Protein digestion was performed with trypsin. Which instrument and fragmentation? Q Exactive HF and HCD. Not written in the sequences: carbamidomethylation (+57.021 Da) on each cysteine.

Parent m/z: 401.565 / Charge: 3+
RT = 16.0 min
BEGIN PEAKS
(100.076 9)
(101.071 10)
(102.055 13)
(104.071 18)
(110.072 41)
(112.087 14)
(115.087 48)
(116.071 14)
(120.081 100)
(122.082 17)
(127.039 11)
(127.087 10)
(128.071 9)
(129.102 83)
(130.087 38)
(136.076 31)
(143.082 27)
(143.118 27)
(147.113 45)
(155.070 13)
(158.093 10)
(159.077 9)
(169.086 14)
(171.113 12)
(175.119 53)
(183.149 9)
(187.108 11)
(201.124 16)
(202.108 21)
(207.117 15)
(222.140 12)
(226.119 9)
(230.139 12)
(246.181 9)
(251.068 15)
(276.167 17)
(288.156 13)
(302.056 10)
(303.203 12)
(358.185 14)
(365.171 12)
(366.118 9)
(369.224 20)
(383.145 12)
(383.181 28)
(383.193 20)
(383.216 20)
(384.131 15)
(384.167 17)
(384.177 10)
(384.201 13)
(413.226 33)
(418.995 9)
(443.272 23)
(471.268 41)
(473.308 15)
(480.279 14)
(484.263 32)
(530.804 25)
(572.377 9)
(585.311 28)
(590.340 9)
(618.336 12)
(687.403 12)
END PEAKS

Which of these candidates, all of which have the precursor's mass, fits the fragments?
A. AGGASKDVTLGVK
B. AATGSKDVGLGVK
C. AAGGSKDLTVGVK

B, i.e. AATGSKDVGLGVK. Matching b and y ions: 3 for A, 9 for B and 5 for C.

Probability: 0.99
Fragment assignments: 129.102 y1-H2O, 115.087 a2, 147.113 y1, 130.087 y1-NH3, 143.082 b2, 530.804 y11++, 473.308 y5, 480.279 y10++, 303.203 y3, 687.403 y7, 572.377 y6, 226.119 b3-H2O, 246.181 y2